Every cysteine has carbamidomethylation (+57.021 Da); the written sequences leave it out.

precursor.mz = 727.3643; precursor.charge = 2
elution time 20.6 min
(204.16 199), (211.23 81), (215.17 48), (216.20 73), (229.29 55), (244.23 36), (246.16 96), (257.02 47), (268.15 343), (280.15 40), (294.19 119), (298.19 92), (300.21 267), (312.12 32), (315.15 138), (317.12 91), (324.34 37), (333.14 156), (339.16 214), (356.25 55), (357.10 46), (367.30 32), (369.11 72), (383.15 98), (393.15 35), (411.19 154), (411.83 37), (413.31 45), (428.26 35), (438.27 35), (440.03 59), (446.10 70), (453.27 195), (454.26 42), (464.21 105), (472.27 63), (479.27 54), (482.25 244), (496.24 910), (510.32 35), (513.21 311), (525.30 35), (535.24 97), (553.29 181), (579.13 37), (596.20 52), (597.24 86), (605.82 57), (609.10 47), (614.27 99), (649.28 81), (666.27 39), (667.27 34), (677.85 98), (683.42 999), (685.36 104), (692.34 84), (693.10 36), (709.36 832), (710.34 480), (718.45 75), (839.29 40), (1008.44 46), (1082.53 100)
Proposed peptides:
* VGSKNEETYIEGK (99%)
PTMs: none | Precursor error: +3.0 ppm | Share of listed intensity explained: 21% | Cleavages seen: 9 of 12
Marked peaks: 204.16: y2, 216.20: a3, 244.23: b3, 315.15: y3-H2O, 333.14: y3, 428.26: y4-H2O, 446.10: y4, 597.24: b6-H2O, 605.82: y10 2+, 649.28: y11 2+, 677.85: y12 2+, 692.34: y6-H2O, 710.34: y6, 718.45: p-H2O 2+, 839.29: y7, 1008.44: b9, 1082.53: y9

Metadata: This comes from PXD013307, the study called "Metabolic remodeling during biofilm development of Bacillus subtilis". The origin of the sample is Bacillus subtilis subsp. subtilis NCIB 3610 = ATCC 6051 = DSM 10. Conditions of this sample: strain: NCIB 3610; material: pellicle biofilm cells; time: 28 h. Digestion: trypsin. MS2 fragmentation method: HCD. Low-resolution MS/MS; allow 0.5 m/z on fragment masses.